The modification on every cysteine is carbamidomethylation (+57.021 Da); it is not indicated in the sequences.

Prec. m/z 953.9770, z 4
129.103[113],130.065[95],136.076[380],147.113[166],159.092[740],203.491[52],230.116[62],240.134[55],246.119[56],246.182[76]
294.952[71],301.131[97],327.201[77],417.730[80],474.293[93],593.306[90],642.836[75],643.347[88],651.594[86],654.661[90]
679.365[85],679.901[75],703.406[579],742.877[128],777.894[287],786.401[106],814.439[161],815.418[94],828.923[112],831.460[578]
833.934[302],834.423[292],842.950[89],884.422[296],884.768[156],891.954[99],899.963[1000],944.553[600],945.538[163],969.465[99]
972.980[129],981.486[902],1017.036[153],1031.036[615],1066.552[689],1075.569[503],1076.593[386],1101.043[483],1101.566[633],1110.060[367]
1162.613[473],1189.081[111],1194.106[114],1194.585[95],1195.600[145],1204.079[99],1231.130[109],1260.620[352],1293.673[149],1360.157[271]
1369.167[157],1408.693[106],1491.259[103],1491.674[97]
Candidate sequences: {"VNLLYSRDHSVAESLNYVASWNMSMLQTQDLVK at M+1": "75%", "VNLLYSRDHSVAESLNYVASWN(deam)MSMLQTQDLVK": "15%"}
The 1 Da shift has two readings: isotope or deamidation.
Protein match: Delta(3,5)-Delta(2,4)-dienoyl-CoA isomerase, mitochondrial (ECH1, Q13011)
Position in protein: 277-309
Organism: Homo sapiens
Neutral mass: 3811.879 Da (M+1 peak)
Fragment assignments, assuming the first:
ion	m/z
y1-H2O	129.10
Y immonium	136.08
y1	147.11
W immonium	159.09
internal-QT	230.12
y2	246.18
internal-WN	301.13
b3	327.20
y4	474.29
b10^2+	593.31
b11^2+	642.84
b17^3+	654.66
y6	703.41
b13^2+	742.88
b14-NH3^2+	777.89
b14^2+	786.40
y7-NH3	814.44
y7	831.46
b15-H2O^2+	833.93
b15-NH3^2+	834.42
b15^2+	842.95
b16^2+	899.96
y8	944.55
b17-NH3^2+	972.98
b17^2+	981.49
b18^2+	1031.04
b19^2+	1066.55
y9	1075.57
b20-H2O^2+	1101.04
b20-NH3^2+	1101.57
b20^2+	1110.06
y10	1162.61
b21-H2O^2+	1194.11
b21-NH3^2+	1194.59
y11	1293.67
b24-H2O^2+	1360.16
b24^2+	1369.17

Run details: The sample comes from Homo sapiens. Digestion of the proteins employed trypsin. Fragmentation type: HCD.